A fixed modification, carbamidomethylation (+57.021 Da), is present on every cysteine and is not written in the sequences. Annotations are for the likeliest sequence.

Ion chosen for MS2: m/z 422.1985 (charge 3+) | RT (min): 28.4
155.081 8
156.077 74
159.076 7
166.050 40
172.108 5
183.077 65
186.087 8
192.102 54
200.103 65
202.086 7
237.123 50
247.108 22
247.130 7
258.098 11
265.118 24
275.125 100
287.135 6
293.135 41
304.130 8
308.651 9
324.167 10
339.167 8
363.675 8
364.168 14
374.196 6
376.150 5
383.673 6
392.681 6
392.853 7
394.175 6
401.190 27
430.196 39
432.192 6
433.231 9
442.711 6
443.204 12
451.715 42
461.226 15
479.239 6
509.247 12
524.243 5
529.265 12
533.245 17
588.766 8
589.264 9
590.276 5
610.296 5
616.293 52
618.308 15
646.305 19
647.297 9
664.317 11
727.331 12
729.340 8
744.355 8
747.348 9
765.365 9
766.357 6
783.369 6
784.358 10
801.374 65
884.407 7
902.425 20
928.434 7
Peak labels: 156.08 -> y1 +H | 293.14 -> y2 +H | 430.20 -> y3 +H | 529.27 -> y4 +V | 616.29 -> y5 +S | 308.65 -> y5++ | 744.36 -> y6 +Q | 801.37 -> y7 +G | 401.19 -> y7++ | 902.43 -> y8 +T | 451.72 -> y8++ | 533.25 -> y9++ +Y | 200.10 -> b2 +AQ | 275.13 -> y2-H2O | 727.33 -> y6-NH3 | 363.68 -> y6-H2O++ | 364.17 -> y6-NH3++ | 783.37 -> y7-H2O | 392.68 -> y7-NH3++ | 884.41 -> y8-H2O | 442.71 -> y8-H2O++ | 443.20 -> y8-NH3++ | 524.24 -> y9-H2O++ | 588.77 -> y10-NH3++ | 183.08 -> b2-NH3 | 172.11 -> a2 | 159.08 -> int. TG | 186.09 -> int. GQ | 237.12 -> int. YT-CO | 247.11 -> int. YT-H2O | 265.12 -> int. YT | 287.14 -> int. TGQ | 324.17 -> int. SVH | 374.20 -> int. VHH | 461.23 -> int. SVHH | 589.26 -> y10-NH3++ isotope
Shortlist:
#1 AQYTGQSVHHH | 99%
Elemental formula: C54H77N19O17
Theoretical neutral mass: 1263.5745 Da
Mass error: -0.6 ppm
Matched intensity: 74%
Bonds covered: 9 of 10
Protein's organism: Bdellovibrio bacteriovorus
Order not shown by the fragments: A1-Q2

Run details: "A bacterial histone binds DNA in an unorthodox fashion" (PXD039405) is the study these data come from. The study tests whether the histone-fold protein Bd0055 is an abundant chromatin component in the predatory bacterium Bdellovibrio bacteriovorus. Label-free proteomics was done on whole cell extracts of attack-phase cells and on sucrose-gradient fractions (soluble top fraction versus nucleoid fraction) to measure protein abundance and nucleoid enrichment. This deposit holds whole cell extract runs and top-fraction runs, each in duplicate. Sample details: organism: Bdellovibrio bacteriovorus; material: cells; extract: whole cell extract; method: Q Exactive, HCD, 120 min gradient. The protease here was trypsin. How were the ions fragmented? By HCD.